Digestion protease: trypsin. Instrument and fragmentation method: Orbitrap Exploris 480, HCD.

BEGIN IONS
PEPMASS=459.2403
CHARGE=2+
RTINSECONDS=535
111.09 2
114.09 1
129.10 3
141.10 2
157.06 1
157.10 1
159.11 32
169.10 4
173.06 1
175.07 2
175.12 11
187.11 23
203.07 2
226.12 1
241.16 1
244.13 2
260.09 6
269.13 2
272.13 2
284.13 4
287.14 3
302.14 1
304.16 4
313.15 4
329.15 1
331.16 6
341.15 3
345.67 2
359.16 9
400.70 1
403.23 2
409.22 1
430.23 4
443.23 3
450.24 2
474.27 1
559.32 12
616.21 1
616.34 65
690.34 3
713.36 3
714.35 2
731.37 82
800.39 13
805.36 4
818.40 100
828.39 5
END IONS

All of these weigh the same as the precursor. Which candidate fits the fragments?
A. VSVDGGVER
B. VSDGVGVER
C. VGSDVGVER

Answer: B, VSDGVGVER. Ion types: b and y; matched: 6 for A, 10 for B and 8 for C.

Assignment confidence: 0.99
Fragment matches: y1 175.12 | y2 304.16 | y3 403.23 | y5 559.32 | y6 616.34 | y7 731.37 | y8 818.40 | b2 187.11 | b3 302.14 | b4 359.16 | y2-NH3 287.14 | y4-NH3 443.23 | y7-H2O 713.36 | y7-NH3 714.35 | y8-H2O 800.39 | y8-H2O²⁺ 400.70 | b2-H2O 169.10 | b3-H2O 284.13 | b4-H2O 341.15 | a2 159.11 | a4 331.16 | internal GV-CO 129.10 | internal GV 157.10 | internal DG 173.06 | internal SD-CO 175.07 | internal SD 203.07 | internal SDG 260.09 | internal DGV 272.13 | internal DGVG 329.15